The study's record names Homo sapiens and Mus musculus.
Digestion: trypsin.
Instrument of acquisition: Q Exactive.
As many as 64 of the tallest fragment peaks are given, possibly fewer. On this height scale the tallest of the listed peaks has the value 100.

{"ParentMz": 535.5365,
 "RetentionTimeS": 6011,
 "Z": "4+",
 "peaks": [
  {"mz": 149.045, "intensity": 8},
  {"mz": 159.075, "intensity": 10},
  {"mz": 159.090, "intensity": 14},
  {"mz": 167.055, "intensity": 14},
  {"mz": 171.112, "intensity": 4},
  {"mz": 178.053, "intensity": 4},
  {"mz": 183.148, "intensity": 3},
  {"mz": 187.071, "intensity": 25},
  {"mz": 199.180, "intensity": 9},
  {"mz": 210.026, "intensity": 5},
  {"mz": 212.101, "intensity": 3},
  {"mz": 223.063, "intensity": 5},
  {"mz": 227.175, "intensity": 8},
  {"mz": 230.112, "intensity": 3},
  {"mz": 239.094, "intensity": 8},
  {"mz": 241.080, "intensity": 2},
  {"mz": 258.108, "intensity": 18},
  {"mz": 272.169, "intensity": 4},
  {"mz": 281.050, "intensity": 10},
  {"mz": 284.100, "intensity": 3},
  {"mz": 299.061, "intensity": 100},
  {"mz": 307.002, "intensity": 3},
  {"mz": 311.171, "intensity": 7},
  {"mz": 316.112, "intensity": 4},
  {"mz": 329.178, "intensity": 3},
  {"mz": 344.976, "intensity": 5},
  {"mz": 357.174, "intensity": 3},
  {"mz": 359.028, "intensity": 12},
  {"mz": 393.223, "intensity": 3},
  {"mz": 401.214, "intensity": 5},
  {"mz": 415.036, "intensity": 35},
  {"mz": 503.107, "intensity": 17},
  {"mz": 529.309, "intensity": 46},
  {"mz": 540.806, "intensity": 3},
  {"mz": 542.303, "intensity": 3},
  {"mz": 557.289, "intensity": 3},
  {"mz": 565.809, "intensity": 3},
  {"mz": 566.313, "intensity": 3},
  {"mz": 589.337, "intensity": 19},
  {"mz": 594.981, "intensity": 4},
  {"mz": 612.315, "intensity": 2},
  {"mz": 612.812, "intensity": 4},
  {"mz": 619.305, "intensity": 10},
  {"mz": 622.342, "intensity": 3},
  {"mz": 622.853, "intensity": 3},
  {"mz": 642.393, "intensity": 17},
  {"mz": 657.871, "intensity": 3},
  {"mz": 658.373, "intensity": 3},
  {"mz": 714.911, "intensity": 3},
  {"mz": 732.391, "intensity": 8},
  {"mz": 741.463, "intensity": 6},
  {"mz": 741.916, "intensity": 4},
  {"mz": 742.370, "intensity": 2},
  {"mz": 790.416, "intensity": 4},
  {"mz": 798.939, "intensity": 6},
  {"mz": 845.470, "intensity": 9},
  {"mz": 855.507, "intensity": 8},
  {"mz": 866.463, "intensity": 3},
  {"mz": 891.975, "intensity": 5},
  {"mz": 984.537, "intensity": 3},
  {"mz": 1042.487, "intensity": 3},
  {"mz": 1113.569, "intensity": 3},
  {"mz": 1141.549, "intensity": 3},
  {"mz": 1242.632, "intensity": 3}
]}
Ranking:
1. ADAVWNKIQEENVIPREK - firm, 99%
Chemical formula: C94H151N27O30; Precursor mass error: +2.3 ppm; Explained intensity: 34%; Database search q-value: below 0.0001; Observed mass: 2138.117 Da; Order taken from the database: A1-D2, K7-Q9, P15-K18
Peak assignments: 529.31 is y4, 642.39 is y5, 741.46 is y6, 855.51 is y7, 984.54 is y8, 1113.57 is y9, 557.29 is y9++, 741.92 is y12++, 798.94 is y13++, 891.98 is y14++, 594.98 is y14+++, 187.07 is b2, 258.11 is b3, 357.17 is b4, 612.32 is y10-H2O++, 612.81 is y10-NH3++, 790.42 is y13-NH3++, 159.08 is a2, 230.11 is a3, 159.09 is W immonium